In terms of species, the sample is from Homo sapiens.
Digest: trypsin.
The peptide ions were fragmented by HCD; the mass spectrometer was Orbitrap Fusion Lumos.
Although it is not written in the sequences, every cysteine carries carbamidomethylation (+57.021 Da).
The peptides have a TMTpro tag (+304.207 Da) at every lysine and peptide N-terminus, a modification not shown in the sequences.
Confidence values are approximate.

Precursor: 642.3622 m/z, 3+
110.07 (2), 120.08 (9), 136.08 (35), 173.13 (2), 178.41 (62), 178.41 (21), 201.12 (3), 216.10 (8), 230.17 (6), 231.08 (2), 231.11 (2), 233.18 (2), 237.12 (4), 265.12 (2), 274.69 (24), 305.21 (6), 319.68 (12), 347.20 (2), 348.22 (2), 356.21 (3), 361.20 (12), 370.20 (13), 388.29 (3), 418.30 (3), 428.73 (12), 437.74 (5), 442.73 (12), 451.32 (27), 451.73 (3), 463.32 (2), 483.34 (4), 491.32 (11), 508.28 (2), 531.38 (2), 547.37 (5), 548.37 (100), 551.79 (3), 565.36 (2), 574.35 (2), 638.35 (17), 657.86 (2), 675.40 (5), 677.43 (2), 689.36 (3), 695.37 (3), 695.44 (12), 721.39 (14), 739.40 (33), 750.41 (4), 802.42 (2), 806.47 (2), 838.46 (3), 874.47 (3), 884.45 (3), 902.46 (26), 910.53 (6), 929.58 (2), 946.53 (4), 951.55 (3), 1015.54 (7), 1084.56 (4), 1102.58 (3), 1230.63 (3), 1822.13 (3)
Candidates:
1. SVM[Oxidation]TYLSQFPK 0.99
Modifications: oxidation on M3
Formula: C76[13C]14H143N15[15N]4O24S
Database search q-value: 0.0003
Observed mass: 1924.065 Da
Peptide ends: one end was not made by the enzyme
Ions assigned: y1+ at 451.32 | y2+ at 548.37 | y2++ at 274.69 | y3+ at 695.44 | y3++ at 348.22 | y5+ at 910.53 | b2+ at 491.32 | b3+ at 638.35 | b4+ at 739.40 | b5+ at 902.46 | b6+ at 1015.54 | b7+ at 1102.58 | b8+ at 1230.63 | y3-H2O+ at 677.43 | y4-NH3+ at 806.47 | b3-CH4SO+ at 574.35 | b4-CH4SO+ at 675.40 | b4-H2O+ at 721.39 | b5-CH4SO+ at 838.46 | b5-H2O+ at 884.45 | b6-CH4SO+ at 951.55 | b7-H2O+ at 1084.56 | a2+ at 463.32 | a5+ at 874.47 | int. LS-CO at 173.13 | int. LS at 201.12 | int. SQ at 216.10 | int. TY-CO at 237.12 | int. TY at 265.12 | imm F at 120.08 | imm Y at 136.08 | tag ion at 305.21